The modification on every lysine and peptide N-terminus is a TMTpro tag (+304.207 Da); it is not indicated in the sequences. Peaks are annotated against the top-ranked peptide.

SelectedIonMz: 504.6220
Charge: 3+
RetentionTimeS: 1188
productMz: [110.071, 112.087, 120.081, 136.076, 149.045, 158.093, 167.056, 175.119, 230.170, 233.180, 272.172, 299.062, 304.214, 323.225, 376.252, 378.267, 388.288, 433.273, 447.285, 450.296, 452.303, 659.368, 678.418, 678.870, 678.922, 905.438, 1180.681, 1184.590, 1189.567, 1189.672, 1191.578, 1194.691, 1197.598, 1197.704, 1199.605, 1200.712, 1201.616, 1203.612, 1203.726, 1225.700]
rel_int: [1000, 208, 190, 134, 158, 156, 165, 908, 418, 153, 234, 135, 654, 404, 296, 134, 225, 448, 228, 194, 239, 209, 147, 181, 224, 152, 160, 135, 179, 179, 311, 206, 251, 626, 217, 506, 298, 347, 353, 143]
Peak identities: 112.087 -> imm(R-NH3), 158.093 -> y1-NH3, 175.119 -> y1, 304.214 -> y2++, 376.252 -> b1, 433.273 -> b2, 659.368 -> b4, 905.438 -> b6
Sequence: AGPEMDKR
Confidence in the match: 0.99
Mods: only the fixed ones
Molecular formula: C52[13C]14H112N14[15N]4O19S
Precursor mass error: +1.2 ppm
Explained intensity: 26%
Bond coverage: 5 of 7
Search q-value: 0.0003
Order taken from the database: P3-E4, M5-D6

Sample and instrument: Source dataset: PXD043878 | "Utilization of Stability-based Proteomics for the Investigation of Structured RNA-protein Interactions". Sample: Homo sapiens. Sample details: strain: LNCaP; material: nuclear lysate. The proteins had been digested by trypsin. Which instrument and fragmentation? Orbitrap Exploris 480 and HCD.